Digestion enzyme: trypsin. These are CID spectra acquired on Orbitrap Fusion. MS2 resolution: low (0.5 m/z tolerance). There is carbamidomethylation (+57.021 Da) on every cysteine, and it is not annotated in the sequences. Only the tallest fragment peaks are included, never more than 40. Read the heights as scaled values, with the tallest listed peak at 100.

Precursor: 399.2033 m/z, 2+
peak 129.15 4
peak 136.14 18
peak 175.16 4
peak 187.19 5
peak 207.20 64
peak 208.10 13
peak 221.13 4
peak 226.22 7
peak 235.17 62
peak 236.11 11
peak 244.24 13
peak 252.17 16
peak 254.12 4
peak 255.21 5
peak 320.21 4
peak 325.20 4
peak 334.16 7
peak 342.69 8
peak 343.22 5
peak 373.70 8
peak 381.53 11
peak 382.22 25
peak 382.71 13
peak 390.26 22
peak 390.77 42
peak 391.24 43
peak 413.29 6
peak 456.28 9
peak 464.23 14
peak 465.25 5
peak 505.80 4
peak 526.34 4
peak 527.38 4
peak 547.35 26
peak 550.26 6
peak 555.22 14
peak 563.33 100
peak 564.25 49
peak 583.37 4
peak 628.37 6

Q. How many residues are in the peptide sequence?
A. 7 residues long.

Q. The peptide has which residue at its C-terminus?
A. Lysine, K.

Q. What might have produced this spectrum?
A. AYVDTTK (confidence 90%)

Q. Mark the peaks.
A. 129.15 is y1-H2O; 136.14 is imm. Y; 207.20 is a2; 235.17 is b2; 334.16 is b3; 390.26 is prec-H2O(2+); 464.23 is y4; 465.25 is y4 13C; 550.26 is b5; 563.33 is y5; 564.25 is y5 13C

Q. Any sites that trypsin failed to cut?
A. No missed cleavages.

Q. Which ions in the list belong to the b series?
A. b2, b3 and b5.